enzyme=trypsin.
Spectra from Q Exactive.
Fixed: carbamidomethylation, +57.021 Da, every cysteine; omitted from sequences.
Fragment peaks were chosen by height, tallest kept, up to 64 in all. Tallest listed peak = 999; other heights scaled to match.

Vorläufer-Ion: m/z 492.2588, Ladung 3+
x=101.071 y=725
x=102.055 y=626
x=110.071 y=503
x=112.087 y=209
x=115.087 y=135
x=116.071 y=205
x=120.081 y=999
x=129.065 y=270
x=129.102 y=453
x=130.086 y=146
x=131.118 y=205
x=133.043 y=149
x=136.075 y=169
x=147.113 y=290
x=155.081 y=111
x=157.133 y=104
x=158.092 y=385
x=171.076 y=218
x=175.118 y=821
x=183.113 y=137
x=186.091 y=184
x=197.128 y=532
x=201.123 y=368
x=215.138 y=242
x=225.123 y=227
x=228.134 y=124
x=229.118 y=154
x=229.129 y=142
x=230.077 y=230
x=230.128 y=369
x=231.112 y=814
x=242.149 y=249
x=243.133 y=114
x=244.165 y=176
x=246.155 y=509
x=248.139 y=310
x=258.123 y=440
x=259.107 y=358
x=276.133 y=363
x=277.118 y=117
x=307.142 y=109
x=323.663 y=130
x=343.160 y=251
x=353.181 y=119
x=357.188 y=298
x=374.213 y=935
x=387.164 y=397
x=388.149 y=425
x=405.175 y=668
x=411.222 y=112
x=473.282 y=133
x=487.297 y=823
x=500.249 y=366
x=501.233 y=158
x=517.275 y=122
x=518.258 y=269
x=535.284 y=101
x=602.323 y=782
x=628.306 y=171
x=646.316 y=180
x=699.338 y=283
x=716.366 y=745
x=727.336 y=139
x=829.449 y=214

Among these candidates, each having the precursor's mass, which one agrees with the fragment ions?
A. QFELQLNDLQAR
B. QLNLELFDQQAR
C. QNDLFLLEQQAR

The answer is A, QFELQLNDLQAR.

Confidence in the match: 99%
Fragment assignments: y1 at 175.12, y2 at 246.16, y3 at 374.21, y4 at 487.30, y5 at 602.32, y6 at 716.37, y7 at 829.45, b2 at 276.13, b3 at 405.18, b4 at 518.26, b5 at 646.32, y1-NH3 at 158.09, y2-NH3 at 229.13, y3-NH3 at 357.19, y6-NH3 at 699.34, b2-H2O at 258.12, b2-NH3 at 259.11, b3-H2O at 387.16, b3-NH3 at 388.15, b4-H2O at 500.25, b4-NH3 at 501.23, b5-H2O at 628.31, a1 at 101.07, a2 at 248.14, int. DL-CO at 201.12, int. EL-CO at 215.14, int. EL-H2O at 225.12, int. LN at 228.13, int. DL at 229.12, int. ND at 230.08, int. LQ at 242.15, int. EL at 243.13, int. FE at 277.12, int. LND at 343.16, immonium E at 102.06, immonium R-NH3 at 112.09, immonium F at 120.08